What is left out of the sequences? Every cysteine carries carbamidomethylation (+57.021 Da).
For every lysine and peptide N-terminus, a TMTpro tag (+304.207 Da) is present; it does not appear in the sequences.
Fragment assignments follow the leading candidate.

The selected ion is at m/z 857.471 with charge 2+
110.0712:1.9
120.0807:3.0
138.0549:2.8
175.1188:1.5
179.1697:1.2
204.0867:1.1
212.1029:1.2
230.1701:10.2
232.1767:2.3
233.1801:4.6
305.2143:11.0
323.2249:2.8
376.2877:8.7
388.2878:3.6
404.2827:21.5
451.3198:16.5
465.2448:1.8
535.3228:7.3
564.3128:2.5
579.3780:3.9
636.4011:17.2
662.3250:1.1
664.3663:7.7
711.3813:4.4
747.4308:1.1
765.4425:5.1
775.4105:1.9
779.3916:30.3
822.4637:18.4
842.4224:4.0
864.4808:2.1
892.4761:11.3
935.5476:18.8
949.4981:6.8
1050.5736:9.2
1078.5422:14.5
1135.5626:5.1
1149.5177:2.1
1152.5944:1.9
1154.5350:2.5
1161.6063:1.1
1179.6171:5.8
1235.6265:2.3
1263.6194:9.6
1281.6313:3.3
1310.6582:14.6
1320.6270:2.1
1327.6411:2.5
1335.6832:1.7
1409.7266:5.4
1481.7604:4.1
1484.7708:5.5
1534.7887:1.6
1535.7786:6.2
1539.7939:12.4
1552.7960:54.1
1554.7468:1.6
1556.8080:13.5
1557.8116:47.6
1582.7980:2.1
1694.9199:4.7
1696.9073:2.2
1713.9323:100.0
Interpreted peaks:
m/z 451.3198: y1
m/z 579.3780: y2
m/z 636.4011: y3
m/z 765.4425: y4
m/z 822.4637: y5
m/z 935.5476: y6
m/z 1050.5736: y7
m/z 1179.6171: y8
m/z 1310.6582: y9
m/z 404.2827: b1
m/z 535.3228: b2
m/z 664.3663: b3
m/z 779.3916: b4
m/z 892.4761: b5
m/z 949.4981: b6
m/z 1078.5422: b7
m/z 1135.5626: b8
m/z 1263.6194: b9
m/z 747.4308: y4-H2O
m/z 1161.6063: y8-H2O
m/z 376.2877: a1
m/z 864.4808: a5
m/z 1235.6265: a9
m/z 1713.9323: precursor
m/z 305.2143: cleaved tag
Best match: VMEDLGEGQK (confidence 0.99)
Mods: only the fixed ones | Chemical formula: C61[13C]14H126N14[15N]4O24S | Cleavages seen: 9 of 9 | Protein match: Plastin-3 (Pls3, Q63598) | Precursor neutral mass: 1712.927 Da | Residues whose order the peaks leave open: none

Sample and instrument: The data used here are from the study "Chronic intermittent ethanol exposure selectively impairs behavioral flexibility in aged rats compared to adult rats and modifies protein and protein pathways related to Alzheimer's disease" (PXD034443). Taxon: Rattus norvegicus. Recorded for this sample: material: hippocampus; time: young adult (8 weeks old at start); tmt mix: ethanol gavage and water gavage rats; fraction: 19. Peptides were produced with trypsin as the protease. Acquisition instrument: Q Exactive HF.